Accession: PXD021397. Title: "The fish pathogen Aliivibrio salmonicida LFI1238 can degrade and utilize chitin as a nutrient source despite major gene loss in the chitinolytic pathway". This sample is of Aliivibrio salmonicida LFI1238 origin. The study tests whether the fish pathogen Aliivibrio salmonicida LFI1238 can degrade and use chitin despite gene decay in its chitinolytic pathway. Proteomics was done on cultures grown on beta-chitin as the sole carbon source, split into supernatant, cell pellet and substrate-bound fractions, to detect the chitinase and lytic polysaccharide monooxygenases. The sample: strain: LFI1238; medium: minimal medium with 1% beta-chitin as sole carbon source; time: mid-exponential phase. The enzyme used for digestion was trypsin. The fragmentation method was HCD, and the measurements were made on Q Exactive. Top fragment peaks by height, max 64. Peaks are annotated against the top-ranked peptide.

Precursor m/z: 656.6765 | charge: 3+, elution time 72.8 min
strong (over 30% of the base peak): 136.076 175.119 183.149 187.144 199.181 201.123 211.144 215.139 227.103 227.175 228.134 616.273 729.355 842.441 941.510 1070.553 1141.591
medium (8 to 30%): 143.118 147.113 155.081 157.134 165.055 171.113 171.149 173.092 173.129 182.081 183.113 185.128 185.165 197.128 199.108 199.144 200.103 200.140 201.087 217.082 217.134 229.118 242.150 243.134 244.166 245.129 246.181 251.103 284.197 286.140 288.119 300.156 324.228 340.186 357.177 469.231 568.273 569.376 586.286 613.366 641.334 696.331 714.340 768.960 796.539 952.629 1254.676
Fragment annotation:
182.081  y1 +Y
616.273  y4 +RDY
729.355  y5 +I
842.441  y6 +L
941.510  y7 +V
1070.553  y8 +E
1141.591  y9 +A
1254.676  y10 +I
200.103  b3 +GAA
586.286  b7
714.340  b8 +Q
568.273  b7-H2O
696.331  b8-H2O
286.140  internal N[Deamidated]AV
288.119  internal ATN[Deamidated]
300.156  internal AEV
136.076  immonium Y
Top candidate: GAATN[Deamidated]AVQIAEVLIRDYY
ID confidence: strong, 90%
Modified residues: deamidation on N5 | Formula: C88H138N22O29 | Monoisotopic mass: 1967.0000 Da | Mass error: +3.9 ppm